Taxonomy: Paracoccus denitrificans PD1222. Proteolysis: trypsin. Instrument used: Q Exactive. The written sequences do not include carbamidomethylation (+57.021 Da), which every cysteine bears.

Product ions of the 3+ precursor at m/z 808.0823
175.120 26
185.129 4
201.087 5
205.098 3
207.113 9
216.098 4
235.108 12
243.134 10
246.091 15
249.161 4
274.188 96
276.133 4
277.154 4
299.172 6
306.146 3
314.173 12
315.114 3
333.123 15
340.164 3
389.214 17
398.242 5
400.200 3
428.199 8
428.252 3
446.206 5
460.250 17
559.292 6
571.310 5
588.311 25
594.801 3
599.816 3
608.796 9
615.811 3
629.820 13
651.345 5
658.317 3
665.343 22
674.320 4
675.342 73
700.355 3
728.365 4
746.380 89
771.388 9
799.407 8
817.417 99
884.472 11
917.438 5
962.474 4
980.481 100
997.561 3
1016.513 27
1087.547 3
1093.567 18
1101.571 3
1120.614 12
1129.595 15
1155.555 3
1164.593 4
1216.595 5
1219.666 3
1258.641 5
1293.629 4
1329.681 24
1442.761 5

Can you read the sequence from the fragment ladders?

The neutral mass is 2421.225 Da for the 3+ precursor at m/z 808.0823.

y series, read from the C-terminus, starting from water plus a proton (19.018):
y1 175.120: +156.102 = R
y2 274.188: +99.068 = V
y3 389.214: +115.026 = D
y4 460.250: +71.036 = A
y5 588.311: +128.061 = Q
y6 675.342: +87.031 = S
y7 746.380: +71.038 = A
y8 817.417: +71.037 = A
y9 980.481: +163.064 = Y
y10 1093.567: +113.086 = L/I
y11 1164.593: +71.026 = A
y12 1293.629: +129.036 = E
Last y -> MH+ (whole peptide): 1128.60 = a gap of unknown composition

Series: b; read from: N-terminus; start: a proton (1.007):
b2 246.091: +245.084 = perhaps M + N (order unknown)
b3 333.123: +87.032 = S
b4 446.206: +113.083 = L/I
b5 559.292: +113.086 = L/I
b6 674.320: +115.028 = D
b8 917.438: +243.118 = perhaps D + K, or G + W, or R + S (order unknown)
b9 1016.513: +99.075 = V
b10 1129.595: +113.082 = L/I
b11 1258.641: +129.046 = E
b12 1329.681: +71.040 = A
b13 1442.761: +113.080 = L/I

These steps get as far as [245.084 Da]SLLD[243.118 Da]VLEALYAASQADVR, leaving the gaps open. Each L may be isoleucine.

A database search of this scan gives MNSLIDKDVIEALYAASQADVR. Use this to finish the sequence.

245.084 Da is MN, whose residues add up to 245.083.
243.118 Da is KD, whose residues add up to 243.122.
Peptide mass: 2421.221 Da (calculated).

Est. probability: 99%
Peak identities:
| m/z | ion |
|---|---|
| 175.120 | y1+ +R |
| 274.188 | y2+ +V |
| 389.214 | y3+ +D |
| 460.250 | y4+ +A |
| 588.311 | y5+ +Q |
| 675.342 | y6+ +S |
| 746.380 | y7+ +A |
| 817.417 | y8+ +A |
| 980.481 | y9+ +Y |
| 1093.567 | y10+ +L |
| 1164.593 | y11+ +A |
| 1293.629 | y12+ +E |
| 246.091 | b2+ +MN |
| 333.123 | b3+ +S |
| 446.206 | b4+ +L |
| 559.292 | b5+ +I |
| 674.320 | b6+ +D |
| 917.438 | b8+ +KD |
| 1016.513 | b9+ +V |
| 1129.595 | b10+ +I |
| 1258.641 | b11+ +E |
| 629.820 | b11++ |
| 1329.681 | b12+ +A |
| 665.343 | b12++ |
| 1442.761 | b13+ +L |
| 658.317 | y6-NH3+ |
| 728.365 | y7-H2O+ |
| 799.407 | y8-H2O+ |
| 962.474 | y9-H2O+ |
| 315.114 | b3-H2O+ |
| 428.199 | b4-H2O+ |
| 185.129 | AL internal |
| 201.087 | EA internal |
| 207.113 | YA-CO internal |
| 216.098 | SQ internal |
| 235.108 | YA internal |
| 243.134 | IE internal |
| 249.161 | LY-CO internal |
| 277.154 | LY internal |
| 306.146 | YAA internal |
| 314.173 | IEA internal |
| 428.252 | NSLI internal |